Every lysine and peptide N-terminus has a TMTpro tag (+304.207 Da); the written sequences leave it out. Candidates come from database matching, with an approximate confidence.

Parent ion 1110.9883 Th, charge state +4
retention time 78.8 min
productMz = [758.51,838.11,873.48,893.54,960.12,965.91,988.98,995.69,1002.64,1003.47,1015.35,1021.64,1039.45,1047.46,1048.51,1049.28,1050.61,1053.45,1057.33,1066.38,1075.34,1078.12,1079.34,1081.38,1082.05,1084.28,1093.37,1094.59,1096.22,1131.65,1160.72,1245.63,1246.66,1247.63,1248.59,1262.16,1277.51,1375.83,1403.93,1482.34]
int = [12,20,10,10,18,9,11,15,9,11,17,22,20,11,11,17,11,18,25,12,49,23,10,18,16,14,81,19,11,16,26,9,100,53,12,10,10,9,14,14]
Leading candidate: LGLGIDEDEPM(ox)TTDDAQSAGDAPSLVEDTEDASHM(ox)EEVD - 60%
Peak identities:
1048.51: y9
960.12: y17^2+
995.69: y18^2+
1081.38: y20^2+
1160.72: y22^2+
758.51: b5
873.48: b6
1002.64: b7
1246.66: b9
1262.16: b22^2+
1131.65: b19-18^2+
1247.63: b9 M+1

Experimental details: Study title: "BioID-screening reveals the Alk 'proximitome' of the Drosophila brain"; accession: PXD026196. Biological source: Drosophila melanogaster. The study maps proteins in proximity to the receptor tyrosine kinase Alk in the Drosophila larval brain by in vivo proximity labelling with BirA*, TurboID and miniTurbo fused to endogenous Alk via CRISPR/Cas9 knock-in. Biotinylated proteins were enriched on streptavidin and quantified by multiplexed TMTpro LC-MS/MS against control brains. Experimental condition: material: larval brain; extract: streptavidin pull-down of biotinylated proteins. Enzymatic digestion was performed using trypsin. How were the spectra acquired? On Orbitrap Fusion Lumos, using CID. Fragments were measured at unit resolution, so match them within 0.5 m/z.